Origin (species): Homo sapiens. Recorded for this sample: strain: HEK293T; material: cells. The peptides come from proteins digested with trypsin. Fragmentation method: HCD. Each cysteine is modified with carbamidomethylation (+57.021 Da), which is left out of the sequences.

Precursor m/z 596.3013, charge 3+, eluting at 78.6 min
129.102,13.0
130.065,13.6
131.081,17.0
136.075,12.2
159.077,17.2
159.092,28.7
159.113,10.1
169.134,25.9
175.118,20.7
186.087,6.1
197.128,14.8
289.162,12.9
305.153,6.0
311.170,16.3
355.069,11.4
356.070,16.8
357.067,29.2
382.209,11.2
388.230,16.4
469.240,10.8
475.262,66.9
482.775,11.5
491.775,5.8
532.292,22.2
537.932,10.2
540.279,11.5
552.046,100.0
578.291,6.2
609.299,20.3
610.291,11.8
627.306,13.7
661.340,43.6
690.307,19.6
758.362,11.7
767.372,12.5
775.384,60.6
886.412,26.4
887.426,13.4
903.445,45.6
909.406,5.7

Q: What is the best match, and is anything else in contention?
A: ASPVNASASVQNWSVNR
Confidence: 99%

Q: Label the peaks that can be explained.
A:
y(1): 175.118
y(2): 289.162
y(3): 388.230
y(4): 475.262
y(5): 661.340
y(6): 775.384
y(7): 903.445
b(2): 159.077
b(5): 469.240
b(6): 540.279
b(7): 627.306
y(6)-NH3: 758.362
y(7)-NH3: 886.412
b(7)-H2O: 609.299
b(9)-H2O: 767.372
a(2): 131.081
internal PV-CO: 169.134
internal NA: 186.087
internal PV: 197.128
internal PVN: 311.170
internal PVNA: 382.209
W immonium: 159.092